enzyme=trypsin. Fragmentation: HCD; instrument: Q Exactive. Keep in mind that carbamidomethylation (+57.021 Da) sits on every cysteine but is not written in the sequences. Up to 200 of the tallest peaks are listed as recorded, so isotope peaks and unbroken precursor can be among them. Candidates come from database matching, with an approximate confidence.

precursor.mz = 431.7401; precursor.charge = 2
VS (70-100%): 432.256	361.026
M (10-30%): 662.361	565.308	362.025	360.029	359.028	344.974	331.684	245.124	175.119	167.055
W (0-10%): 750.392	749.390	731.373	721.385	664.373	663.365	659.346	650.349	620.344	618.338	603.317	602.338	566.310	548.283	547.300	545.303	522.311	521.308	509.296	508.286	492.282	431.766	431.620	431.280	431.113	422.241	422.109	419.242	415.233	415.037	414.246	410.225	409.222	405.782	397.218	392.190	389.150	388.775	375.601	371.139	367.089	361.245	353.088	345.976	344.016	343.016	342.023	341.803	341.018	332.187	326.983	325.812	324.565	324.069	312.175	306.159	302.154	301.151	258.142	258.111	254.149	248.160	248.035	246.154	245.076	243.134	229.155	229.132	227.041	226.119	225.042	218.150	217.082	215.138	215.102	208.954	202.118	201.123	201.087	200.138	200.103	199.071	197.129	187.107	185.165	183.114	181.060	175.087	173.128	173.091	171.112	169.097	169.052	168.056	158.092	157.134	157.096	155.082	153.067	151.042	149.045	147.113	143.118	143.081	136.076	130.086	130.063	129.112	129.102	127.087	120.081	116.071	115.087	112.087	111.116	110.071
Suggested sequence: IEQMLTK (confidence 90%)
PTMs: none
Formula: C37H67N9O12S
Calculated monoisotopic mass: 861.4630 Da
Mass error: +3.1 ppm
Share of listed intensity explained: 7%
Residues whose order the peaks leave open: none
Peaks accounted for:
749.39 → y6
215.14 → a2
129.10 → y1-H2O
130.09 → y1-NH3
147.11 → y1
248.16 → y2
620.34 → y5
750.39 → y6 13C
603.32 → y5-NH3
361.25 → y3
243.13 → b2
602.34 → y5-H2O
731.37 → y6-H2O
492.28 → y4